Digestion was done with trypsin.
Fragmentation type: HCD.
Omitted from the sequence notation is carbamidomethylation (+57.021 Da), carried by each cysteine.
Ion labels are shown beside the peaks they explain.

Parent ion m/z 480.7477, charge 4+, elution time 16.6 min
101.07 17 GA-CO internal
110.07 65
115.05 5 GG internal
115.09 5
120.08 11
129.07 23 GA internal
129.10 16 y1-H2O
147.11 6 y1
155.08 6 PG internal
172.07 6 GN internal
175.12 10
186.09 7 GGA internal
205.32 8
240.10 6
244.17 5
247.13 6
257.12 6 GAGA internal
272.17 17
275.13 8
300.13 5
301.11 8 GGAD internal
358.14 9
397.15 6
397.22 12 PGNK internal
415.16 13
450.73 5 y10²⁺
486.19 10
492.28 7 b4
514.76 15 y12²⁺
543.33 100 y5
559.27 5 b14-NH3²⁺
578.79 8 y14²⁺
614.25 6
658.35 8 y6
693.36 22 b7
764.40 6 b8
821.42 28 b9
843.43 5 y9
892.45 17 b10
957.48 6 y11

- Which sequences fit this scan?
    KSYLSGGAGAAGGGGADPGNKK (confidence 99%)

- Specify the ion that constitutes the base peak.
  That peak, m/z 543.33, is y5: the last 5 residues (PGNKK), charge 1+.

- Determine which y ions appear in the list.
  y1, y5, y6, y9, y10, y11, y12 and y14.